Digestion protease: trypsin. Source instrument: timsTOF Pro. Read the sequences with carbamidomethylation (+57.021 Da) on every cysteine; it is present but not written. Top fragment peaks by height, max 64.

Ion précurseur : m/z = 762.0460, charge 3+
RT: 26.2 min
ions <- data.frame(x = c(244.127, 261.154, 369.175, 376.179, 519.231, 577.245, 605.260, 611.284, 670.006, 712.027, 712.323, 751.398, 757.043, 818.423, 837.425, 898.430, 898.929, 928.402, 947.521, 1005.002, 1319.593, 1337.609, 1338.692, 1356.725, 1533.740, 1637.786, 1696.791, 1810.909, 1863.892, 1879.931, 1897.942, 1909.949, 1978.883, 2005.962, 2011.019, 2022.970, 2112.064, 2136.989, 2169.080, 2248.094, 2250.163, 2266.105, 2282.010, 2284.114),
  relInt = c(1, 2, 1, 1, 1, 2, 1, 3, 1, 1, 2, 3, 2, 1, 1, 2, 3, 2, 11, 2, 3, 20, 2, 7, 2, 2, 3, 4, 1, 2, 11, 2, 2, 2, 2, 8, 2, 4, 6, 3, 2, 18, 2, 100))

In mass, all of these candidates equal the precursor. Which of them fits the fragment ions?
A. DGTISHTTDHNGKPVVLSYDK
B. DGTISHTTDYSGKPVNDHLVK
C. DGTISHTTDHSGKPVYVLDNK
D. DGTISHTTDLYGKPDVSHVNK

C.

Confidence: 0.99
Ion assignments:
261.15	y2
376.18	y3
751.40	y6
947.52	y8
1356.73	y12
837.43	y15²⁺
1810.91	y16
1897.94	y17
2011.02	y18
2112.06	y19
2169.08	y20
611.28	b6
712.32	b7
928.40	b9
605.26	b12²⁺
1337.61	b13
1533.74	b15
1696.79	b16
898.43	b17²⁺
244.13	y2-NH3
1879.93	y17-H2O
369.18	b4-H2O
1319.59	b13-H2O
2005.96	b19-H2O
2284.11	precursor
898.93	b17²⁺ 13C